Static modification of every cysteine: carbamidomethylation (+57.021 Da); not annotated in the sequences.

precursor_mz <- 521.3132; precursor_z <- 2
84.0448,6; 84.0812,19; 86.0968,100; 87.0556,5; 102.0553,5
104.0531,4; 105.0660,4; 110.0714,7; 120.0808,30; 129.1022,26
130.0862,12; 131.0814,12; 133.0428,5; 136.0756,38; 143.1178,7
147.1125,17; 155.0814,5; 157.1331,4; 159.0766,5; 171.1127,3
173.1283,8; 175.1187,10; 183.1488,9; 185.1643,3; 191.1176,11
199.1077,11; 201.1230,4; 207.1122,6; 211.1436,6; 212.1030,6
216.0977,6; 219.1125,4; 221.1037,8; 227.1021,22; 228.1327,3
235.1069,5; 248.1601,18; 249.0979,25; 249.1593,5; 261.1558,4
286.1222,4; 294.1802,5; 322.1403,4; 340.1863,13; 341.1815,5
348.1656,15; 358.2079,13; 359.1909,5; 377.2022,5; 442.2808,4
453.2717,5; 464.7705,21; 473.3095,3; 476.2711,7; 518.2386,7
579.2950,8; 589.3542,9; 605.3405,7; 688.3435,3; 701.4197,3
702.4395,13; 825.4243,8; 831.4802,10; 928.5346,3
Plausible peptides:
1) LPEILVETK [99%]
Modified residues: none | Molecular formula: C48H84N10O15 | Precursor mass error: +0.1 ppm | Intensity explained: 46% | Bond coverage: 8 of 8 | From protein: Probable D-lactate dehydrogenase, mitochondrial (Ldhd, Q7TNG8) | Observed mass: 1040.612 Da | Order not shown by the fragments: none
Fragment ions:
mz,ion
86.0968,imm. L/I
129.1022,y1-18
464.7705,y8^2+
84.0812,imm. K-17
248.1601,y2
147.1125,y1
340.1863,b3
702.4395,y6
130.0862,y1-17
831.4802,y7
183.1488,a2
589.3542,y5
476.2711,y4
211.1436,b2
84.0448,imm. E-18
102.0553,imm. E
359.1909,y3-18
453.2717,b4
377.2022,y3
928.5346,y8

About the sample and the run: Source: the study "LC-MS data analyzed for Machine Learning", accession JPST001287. The sample originates from Mus musculus. Sample conditions: strain: C57BL/6; material: liver; health: healthy adult male; extract: tryptic and Lys-C peptides. Digestion was done with trypsin. Measured on Q Exactive.